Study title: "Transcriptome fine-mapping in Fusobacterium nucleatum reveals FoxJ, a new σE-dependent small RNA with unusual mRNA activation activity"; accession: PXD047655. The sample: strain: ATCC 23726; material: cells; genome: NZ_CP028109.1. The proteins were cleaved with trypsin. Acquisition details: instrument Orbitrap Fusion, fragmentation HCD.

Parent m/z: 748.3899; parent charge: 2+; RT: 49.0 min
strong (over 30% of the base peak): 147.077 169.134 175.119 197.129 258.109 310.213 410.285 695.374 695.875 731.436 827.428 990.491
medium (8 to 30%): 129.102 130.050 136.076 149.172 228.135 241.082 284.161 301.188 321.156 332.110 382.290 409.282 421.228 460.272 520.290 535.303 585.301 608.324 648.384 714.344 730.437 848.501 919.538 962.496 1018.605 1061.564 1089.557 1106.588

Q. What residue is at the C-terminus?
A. Q, that is, glutamine.

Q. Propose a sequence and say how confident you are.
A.
* KPTAHITVAVSDEQ, probability 99%

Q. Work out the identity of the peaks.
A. 130.050 is y1-NH3+ | 147.077 is y1+ | 258.109 is y2-H2O+ | 332.110 is SDE internal | 460.272 is b9++ | 520.290 is PTAHI internal | 535.303 is b5+ | 585.301 is y11++ | 648.384 is b6+ | 848.501 is b8+ | 919.538 is b9+ | 1018.605 is b10+

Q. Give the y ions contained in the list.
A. y1 and y11.